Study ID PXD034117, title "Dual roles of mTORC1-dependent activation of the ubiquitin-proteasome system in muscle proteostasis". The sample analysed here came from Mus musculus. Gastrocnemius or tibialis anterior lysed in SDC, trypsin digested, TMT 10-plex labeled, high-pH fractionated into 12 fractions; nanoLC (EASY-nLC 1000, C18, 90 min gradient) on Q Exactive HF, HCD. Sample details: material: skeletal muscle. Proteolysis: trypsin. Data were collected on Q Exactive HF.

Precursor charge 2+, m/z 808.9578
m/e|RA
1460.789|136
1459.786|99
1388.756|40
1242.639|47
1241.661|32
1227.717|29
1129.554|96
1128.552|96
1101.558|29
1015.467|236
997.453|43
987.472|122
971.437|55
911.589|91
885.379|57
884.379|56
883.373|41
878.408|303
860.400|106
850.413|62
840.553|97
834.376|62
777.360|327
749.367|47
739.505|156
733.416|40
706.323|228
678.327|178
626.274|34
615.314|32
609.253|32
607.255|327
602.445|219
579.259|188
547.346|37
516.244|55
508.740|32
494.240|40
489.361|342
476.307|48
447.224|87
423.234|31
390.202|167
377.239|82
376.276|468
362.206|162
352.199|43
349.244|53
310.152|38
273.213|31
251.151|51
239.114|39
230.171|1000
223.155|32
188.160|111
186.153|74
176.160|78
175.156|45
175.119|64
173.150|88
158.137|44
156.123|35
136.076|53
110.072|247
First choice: (tmt)-C(cam)GC(cam)VATHLLK(tmt)
Confidence in the match: 99%
Could also be: none close
PTMs: a TMT 6/10/11-plex tag on the N-terminus, carbamidomethylation on C1, carbamidomethylation on C3 and a TMT 6/10/11-plex tag on K10 | Formula: C64[13C]8H123N17[15N]2O18S2 | Precursor mass error: +4.1 ppm | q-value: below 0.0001 | Organism: Mus musculus | Order taken from the database: none
Fragment ions:
230.17: intact tag
376.28: y1
489.36: y2
607.26: b3
777.36: b5
878.41: b6
110.07: immonium H
1015.47: b7
706.32: b4
602.45: y3
579.26: a3
678.33: a4
390.20: b1
362.21: a1
739.51: y4
987.47: a7
860.40: b6-H2O
840.55: y5
1129.55: b8+i
1128.55: b8
911.59: y6
447.22: b2
850.41: a6
251.15: int(HL)
749.37: a5
352.20: int(THL)
997.45: b7-H2O
239.11: int(TH)
310.15: int(ATH)
223.16: int(HL-CO)
423.23: int(ATHL)
1227.72: y9